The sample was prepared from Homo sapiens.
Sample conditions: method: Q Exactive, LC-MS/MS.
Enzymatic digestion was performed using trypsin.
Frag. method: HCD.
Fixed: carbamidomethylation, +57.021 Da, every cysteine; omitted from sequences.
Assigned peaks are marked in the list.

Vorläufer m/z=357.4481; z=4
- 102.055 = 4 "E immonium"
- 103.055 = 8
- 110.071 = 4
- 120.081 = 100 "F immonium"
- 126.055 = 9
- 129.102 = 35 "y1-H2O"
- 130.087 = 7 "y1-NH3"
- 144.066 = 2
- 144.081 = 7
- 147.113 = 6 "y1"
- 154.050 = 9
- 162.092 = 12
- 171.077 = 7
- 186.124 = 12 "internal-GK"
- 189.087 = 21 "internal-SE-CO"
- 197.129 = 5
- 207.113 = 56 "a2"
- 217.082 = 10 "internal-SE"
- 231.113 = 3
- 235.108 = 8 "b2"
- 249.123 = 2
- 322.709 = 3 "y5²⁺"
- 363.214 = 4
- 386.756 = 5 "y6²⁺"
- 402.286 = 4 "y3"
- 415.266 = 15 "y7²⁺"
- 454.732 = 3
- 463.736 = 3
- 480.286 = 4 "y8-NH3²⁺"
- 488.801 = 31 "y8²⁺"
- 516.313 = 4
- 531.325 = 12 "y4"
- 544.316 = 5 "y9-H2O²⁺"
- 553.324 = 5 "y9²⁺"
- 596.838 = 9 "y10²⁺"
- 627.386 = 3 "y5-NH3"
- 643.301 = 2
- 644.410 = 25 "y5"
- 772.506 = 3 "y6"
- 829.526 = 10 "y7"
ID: SFSEFGKLERVK (prob. 99%)
Modified residues: none
Molecular formula: C65H103N17O19
Monoisotopic mass: 1425.7616 Da
Error: +1.2 ppm
Source protein: Heterogeneous nuclear ribonucleoprotein R (HNRNPR, O43390)
Location: 360-371
Precursor neutral mass: 1425.763 Da